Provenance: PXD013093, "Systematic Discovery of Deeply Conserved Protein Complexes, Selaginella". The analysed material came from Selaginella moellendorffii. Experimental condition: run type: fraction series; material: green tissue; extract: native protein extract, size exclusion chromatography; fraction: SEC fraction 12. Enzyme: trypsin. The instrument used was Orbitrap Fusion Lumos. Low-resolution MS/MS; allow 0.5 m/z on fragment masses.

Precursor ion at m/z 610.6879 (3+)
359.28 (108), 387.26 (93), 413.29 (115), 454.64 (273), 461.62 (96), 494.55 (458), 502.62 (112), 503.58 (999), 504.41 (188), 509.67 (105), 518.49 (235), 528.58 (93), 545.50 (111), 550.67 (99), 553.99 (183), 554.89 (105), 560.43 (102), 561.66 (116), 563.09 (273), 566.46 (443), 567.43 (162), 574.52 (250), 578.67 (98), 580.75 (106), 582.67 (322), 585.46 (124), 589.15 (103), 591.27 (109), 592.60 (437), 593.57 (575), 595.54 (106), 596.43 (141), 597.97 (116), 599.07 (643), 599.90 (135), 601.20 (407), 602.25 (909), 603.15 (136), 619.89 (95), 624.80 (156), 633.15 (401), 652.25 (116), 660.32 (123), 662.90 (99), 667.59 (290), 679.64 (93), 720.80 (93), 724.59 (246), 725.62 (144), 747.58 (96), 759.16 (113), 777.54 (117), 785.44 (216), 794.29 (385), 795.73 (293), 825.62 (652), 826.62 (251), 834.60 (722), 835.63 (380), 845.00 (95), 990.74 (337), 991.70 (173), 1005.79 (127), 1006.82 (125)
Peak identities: 503.58 = y9^2, 518.49 = b11^2, 553.99 = y10^2, 566.46 = y5, 567.43 = y5 13C, 582.67 = b12^2, 633.15 = b13^2, 652.25 = y12^2, 667.59 = y6, 724.59 = b8, 725.62 = b8 13C, 777.54 = y7-H2O, 794.29 = b16^2, 825.62 = b9, 826.62 = b9 13C, 1005.79 = y9
Possible sequences:
1) KVAAASPVTPIQTPPQPK, 99%
Calculated mass: 1829.0411 Da; Precursor error: +0.4 ppm; Bonds covered: 7 of 17; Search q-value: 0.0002; Taxon: Selaginella moellendorffii; Precursor neutral mass: 1829.042 Da